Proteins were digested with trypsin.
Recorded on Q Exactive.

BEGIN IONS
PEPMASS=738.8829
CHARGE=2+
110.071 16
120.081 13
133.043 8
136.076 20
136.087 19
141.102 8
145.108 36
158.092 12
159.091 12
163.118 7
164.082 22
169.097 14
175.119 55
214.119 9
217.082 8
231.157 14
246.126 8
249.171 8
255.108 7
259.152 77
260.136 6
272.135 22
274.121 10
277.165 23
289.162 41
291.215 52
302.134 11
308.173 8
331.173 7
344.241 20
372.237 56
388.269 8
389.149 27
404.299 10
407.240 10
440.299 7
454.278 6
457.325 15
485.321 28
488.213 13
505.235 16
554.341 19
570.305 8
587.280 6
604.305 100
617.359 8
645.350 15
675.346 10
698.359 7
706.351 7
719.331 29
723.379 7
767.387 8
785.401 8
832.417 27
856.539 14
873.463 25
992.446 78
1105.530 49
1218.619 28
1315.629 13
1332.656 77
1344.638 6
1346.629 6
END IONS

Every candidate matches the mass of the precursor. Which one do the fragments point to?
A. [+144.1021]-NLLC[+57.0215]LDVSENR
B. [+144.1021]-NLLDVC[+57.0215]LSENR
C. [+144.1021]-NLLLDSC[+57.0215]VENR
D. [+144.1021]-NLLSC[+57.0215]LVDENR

A, i.e. [+144.1021]-NLLC[+57.0215]LDVSENR. Ion matches (b and y): 14 for A, 9 for B, 8 for C and 8 for D.

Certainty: 0.99
Ion assignments: {"133.043": "imm(C(cam))", "145.108": "tag ion", "158.092": "y1-NH3", "175.119": "y1", "217.082": "int SE", "231.157": "a1", "246.126": "int LC[+57.0215]-CO", "259.152": "b1", "272.135": "y2-NH3", "274.121": "int LC[+57.0215]", "289.162": "y2", "302.134": "int DVS", "344.241": "a2", "372.237": "b2", "389.149": "int C[+57.0215]LD", "457.325": "a3", "485.321": "b3", "488.213": "y4-NH3", "505.235": "y4", "587.280": "y5-NH3", "604.305": "y5", "617.359": "a4", "645.350": "b4", "719.331": "y6", "832.417": "y7", "873.463": "b6", "992.446": "y8", "1105.530": "y9", "1218.619": "y10"}